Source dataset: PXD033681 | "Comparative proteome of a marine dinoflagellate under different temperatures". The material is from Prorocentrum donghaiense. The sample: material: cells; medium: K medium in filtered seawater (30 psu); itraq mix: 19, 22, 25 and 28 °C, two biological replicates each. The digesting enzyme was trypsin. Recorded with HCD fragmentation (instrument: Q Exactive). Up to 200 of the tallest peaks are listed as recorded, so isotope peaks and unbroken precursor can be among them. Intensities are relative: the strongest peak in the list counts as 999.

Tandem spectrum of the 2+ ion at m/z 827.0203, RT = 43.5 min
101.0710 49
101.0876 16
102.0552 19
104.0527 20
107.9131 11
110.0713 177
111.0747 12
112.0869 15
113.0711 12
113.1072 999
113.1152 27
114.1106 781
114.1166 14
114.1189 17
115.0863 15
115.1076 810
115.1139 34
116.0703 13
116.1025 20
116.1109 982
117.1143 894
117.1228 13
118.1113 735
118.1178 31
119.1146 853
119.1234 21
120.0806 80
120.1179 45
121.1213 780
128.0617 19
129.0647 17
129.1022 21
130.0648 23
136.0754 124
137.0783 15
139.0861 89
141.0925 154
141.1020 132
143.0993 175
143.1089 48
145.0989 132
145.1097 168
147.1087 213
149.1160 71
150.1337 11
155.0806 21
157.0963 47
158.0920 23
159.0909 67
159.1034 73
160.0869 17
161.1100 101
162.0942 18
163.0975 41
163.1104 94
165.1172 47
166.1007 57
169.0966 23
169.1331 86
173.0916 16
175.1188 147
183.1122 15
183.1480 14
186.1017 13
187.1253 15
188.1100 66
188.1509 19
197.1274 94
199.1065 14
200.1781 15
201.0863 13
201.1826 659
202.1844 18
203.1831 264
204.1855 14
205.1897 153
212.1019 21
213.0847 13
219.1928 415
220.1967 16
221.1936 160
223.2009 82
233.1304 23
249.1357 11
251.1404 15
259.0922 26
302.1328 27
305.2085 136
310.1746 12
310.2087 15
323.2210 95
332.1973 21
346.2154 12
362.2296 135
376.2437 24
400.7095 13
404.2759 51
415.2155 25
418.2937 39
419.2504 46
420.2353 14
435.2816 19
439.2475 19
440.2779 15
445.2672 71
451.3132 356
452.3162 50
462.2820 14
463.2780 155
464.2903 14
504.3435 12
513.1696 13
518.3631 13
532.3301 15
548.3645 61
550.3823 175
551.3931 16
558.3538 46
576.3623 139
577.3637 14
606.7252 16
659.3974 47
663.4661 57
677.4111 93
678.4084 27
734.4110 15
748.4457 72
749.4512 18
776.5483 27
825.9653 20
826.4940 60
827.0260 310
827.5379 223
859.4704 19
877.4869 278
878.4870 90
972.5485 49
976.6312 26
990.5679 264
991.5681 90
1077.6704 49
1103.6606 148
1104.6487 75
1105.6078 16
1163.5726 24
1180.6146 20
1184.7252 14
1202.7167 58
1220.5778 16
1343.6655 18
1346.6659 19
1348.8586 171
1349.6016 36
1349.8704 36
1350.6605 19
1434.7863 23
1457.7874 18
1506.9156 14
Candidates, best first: {"[iTRAQ8plex]-GTITAELIVK[iTRAQ8plex]": 0.99}
Formula: C61[13C]14H133N17[15N]2O21; Precursor mass error: -4.4 ppm; Explained intensity: 60%; Bonds covered: 9 of 9; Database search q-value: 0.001; Measured neutral mass: 1652.026 Da; Residues whose order the peaks leave open: none
Peak identities: 102.0552 (immonium E), 113.1072 (reporter ion), 113.1152 (reporter ion), 114.1106 (reporter ion), 114.1166 (reporter ion), 114.1189 (reporter ion), 115.1076 (reporter ion), 115.1139 (reporter ion), 116.1025 (reporter ion), 116.1109 (reporter ion), 117.1143 (reporter ion), 117.1228 (reporter ion), 118.1113 (reporter ion), 118.1178 (reporter ion), 119.1146 (reporter ion), 120.1179 (reporter ion), 121.1213 (reporter ion), 302.1328 (int(TAE)), 305.2085 (cleaved tag), 362.2296 (b1), 415.2155 (int(ITAE)), 435.2816 (a2), 445.2672 (b2-H2O), 451.3132 (y1), 452.3162 (y1 isotope), 463.2780 (b2), 548.3645 (a3), 550.3823 (y2), 558.3538 (b3-H2O), 576.3623 (b3), 577.3637 (b3 isotope), 659.3974 (b4-H2O), 663.4661 (y3), 677.4111 (b4), 678.4084 (b4 isotope), 748.4457 (b5), 749.4512 (b5 isotope), 776.5483 (y4), 859.4704 (b6-H2O), 877.4869 (b6), 878.4870 (b6 isotope), 972.5485 (b7-H2O), 976.6312 (y6), 990.5679 (b7), 991.5681 (b7 isotope), 1077.6704 (y7), 1103.6606 (b8), 1202.7167 (b9)